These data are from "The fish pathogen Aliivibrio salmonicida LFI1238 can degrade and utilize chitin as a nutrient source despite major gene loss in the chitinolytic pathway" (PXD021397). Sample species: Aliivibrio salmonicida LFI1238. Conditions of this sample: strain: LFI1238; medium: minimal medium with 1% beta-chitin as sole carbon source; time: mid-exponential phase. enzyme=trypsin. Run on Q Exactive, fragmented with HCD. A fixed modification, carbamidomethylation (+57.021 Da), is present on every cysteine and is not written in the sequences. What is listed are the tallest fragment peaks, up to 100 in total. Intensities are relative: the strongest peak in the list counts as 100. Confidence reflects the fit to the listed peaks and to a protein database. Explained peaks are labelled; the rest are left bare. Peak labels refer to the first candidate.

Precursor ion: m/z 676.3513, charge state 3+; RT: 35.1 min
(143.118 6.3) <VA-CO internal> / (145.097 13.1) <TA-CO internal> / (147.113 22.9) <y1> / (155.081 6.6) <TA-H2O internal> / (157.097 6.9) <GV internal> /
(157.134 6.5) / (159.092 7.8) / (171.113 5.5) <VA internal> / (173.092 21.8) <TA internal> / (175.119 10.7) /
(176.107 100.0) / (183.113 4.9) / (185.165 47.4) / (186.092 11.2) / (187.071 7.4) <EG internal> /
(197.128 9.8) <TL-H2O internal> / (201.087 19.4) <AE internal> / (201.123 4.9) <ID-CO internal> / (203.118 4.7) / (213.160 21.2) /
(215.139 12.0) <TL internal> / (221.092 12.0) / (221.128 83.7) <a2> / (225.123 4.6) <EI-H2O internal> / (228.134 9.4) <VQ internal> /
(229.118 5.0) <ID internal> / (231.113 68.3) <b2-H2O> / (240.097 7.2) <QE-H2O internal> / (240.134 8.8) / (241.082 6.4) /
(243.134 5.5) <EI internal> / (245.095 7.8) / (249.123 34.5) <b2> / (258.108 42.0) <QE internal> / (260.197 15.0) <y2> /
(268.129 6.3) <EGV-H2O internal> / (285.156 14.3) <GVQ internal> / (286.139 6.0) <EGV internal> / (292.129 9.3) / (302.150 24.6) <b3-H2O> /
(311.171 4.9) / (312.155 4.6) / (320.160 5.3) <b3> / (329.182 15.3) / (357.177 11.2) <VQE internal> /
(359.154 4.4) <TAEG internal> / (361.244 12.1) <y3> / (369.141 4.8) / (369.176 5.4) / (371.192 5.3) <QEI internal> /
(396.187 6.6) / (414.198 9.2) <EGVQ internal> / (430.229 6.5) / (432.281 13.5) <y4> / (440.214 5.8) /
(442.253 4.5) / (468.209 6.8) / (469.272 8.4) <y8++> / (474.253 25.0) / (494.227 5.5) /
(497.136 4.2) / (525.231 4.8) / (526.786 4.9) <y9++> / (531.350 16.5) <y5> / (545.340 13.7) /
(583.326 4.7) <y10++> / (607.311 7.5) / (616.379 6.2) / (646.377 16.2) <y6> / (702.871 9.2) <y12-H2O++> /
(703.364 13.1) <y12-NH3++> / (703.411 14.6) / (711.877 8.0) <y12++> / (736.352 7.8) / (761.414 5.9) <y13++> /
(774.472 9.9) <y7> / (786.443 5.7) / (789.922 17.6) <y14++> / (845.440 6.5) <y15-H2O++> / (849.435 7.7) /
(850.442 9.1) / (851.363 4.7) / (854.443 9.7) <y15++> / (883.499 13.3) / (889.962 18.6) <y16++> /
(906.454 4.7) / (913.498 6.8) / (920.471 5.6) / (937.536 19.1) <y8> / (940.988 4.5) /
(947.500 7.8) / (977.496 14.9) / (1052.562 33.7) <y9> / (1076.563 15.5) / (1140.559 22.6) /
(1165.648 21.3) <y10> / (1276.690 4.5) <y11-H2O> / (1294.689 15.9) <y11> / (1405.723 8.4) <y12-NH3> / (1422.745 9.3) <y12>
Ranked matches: {"FTAEGVQEIDYKDVATLK": "secure"}
Modified residues: none
Elemental formula: C91H143N21O31
Theoretical neutral mass: 2026.0259 Da
Mass error: +3.0 ppm
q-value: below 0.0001
Taxon: Aliivibrio salmonicida
Neutral mass: 2026.032 Da
Order not shown by the fragments: F1-T2